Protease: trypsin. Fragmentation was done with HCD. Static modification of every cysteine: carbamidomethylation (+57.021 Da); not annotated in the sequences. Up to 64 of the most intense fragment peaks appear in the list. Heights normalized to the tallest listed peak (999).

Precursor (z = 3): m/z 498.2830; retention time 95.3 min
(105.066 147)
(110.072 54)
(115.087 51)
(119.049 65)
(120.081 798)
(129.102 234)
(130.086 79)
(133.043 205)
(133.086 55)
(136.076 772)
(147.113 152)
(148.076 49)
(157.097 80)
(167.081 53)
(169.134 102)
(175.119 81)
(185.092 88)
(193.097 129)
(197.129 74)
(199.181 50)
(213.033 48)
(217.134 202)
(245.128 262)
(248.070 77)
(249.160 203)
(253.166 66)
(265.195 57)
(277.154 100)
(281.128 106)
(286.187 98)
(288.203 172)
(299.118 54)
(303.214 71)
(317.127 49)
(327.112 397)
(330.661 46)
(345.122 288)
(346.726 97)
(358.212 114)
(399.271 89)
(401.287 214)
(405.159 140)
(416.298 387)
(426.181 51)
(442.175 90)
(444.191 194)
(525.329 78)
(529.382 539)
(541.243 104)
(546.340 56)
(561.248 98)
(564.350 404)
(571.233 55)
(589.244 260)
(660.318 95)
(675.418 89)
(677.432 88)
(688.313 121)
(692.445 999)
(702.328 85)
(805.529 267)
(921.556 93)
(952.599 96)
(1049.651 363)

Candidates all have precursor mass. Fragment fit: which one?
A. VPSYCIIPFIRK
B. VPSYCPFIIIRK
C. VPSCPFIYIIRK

Answer: C (VPSCPFIYIIRK).

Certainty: 99%
Annotated peaks: 120.081 -> imm. F, 129.102 -> y1-H2O, 130.086 -> y1-NH3, 133.043 -> imm. C(cam), 136.076 -> imm. Y, 147.113 -> y1, 157.097 -> int. PS-CO, 167.081 -> int. PS-H2O, 169.134 -> a2, 185.092 -> int. PS, 197.129 -> b2, 217.134 -> int. PF-CO, 245.128 -> int. PF, 248.070 -> int. SC, 249.160 -> int. IY-CO, 265.195 -> y4^2, 277.154 -> int. IY, 286.187 -> y2-NH3, 303.214 -> y2, 327.112 -> int. PSC-H2O, 345.122 -> int. PSC, 346.726 -> y5^2, 358.212 -> int. PFI, 399.271 -> y3-NH3, 405.159 -> int. CPF, 416.298 -> y3, 426.181 -> b4-H2O, 442.175 -> int. PSCP, 444.191 -> b4, 525.329 -> y8^2, 529.382 -> y4, 541.243 -> b5, 546.340 -> int. YIIR, 589.244 -> int. PSCPF, 660.318 -> a6, 675.418 -> y5-NH3, 688.313 -> b6, 692.445 -> y5, 702.328 -> int. PSCPFI, 805.529 -> y6, 952.599 -> y7, 1049.651 -> y8